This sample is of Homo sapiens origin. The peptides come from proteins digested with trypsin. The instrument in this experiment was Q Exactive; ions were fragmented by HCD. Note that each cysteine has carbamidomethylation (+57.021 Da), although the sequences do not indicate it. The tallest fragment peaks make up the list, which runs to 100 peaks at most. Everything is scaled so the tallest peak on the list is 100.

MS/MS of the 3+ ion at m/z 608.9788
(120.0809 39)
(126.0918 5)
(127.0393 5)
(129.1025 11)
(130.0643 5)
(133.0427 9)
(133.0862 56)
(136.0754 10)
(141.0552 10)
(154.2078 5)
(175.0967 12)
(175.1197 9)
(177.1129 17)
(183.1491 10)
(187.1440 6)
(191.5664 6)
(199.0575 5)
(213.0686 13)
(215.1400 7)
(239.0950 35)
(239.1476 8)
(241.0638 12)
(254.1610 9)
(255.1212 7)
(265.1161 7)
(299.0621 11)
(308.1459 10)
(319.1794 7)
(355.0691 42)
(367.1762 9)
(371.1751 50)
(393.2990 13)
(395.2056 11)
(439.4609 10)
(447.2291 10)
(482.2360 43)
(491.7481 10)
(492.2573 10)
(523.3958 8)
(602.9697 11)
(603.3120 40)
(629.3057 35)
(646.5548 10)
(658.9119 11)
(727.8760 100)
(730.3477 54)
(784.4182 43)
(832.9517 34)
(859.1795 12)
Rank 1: CPLPRPW[Trp->Kynurenin]ALTFSYGR
Probability: 0.80
Competing matches: other (prob. 0.20)
Assigned peaks: 120.0809 immonium F, 133.0427 a1, 136.0754 immonium Y, 175.1197 y1, 187.1440 LT-CO internal, 215.1400 LT internal, 254.1610 PR internal, 371.1751 b3, 395.2056 y3, 447.2291 b7-H2O++, 482.2360 y4, 491.7481 b8++, 602.9697 p-H2O+++, 603.3120 p-NH3+++, 629.3057 y5, 727.8760 y12++, 730.3477 y6, 784.4182 y13++, 832.9517 y14++